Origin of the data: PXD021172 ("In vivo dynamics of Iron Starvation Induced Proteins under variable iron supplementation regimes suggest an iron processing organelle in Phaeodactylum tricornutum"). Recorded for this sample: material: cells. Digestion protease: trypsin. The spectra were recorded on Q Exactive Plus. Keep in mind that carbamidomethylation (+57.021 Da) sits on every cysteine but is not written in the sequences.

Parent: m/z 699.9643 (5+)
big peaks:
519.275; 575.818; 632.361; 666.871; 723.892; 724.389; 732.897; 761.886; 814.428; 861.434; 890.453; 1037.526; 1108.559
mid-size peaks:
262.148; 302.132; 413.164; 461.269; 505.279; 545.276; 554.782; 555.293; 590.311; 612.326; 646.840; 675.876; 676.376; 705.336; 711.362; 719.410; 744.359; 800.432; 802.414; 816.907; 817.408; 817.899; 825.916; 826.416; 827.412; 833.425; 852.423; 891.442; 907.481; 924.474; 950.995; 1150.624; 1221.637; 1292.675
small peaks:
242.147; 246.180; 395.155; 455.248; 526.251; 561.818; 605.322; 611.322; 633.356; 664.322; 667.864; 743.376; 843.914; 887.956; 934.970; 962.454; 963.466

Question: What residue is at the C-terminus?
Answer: K = lysine.

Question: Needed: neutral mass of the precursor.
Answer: Taking the proton mass 1.00728 off the m/z and then multiplying by 5 gives 3494.785 Da.

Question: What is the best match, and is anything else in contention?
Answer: LGAPVDHHPILLSNYFAQTEALAFGKDESQVK (99%)

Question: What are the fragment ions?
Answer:
b14++: 732.897
b15++: 814.428
b11++: 575.818
b14-NH3++: 724.389
b14-H2O++: 723.892
y9: 1037.526
y14++: 761.886
b12++: 632.361
y8: 890.453
y10: 1108.559
y16++: 861.434
b10++: 519.275
b13-H2O++: 666.871
y15-NH3++: 817.408
b8: 827.412
y15++ M+1: 826.416
y13++: 711.362
int(TEA): 302.132
y11: 1221.637
y12++: 646.840
y6: 705.336
y15++: 825.916
b13++ M+1: 676.376
b13++: 675.876
y4: 461.269
y12: 1292.675
y5: 590.311
y7: 833.425
y10++: 554.782
y15-H2O++: 816.907
y16-H2O++: 852.423
b11: 1150.624
y11++: 611.322
y2: 246.180
b16++: 887.956
y17++: 934.970
b3: 242.147

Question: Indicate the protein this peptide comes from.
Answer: Glucose-6-phosphate isomerase (GPI, A5XB29), residues 416 to 447.

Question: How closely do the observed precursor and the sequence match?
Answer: Computed m/z 699.9640, giving +0.5 ppm error.

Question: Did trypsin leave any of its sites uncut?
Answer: 1 skipped, after K26.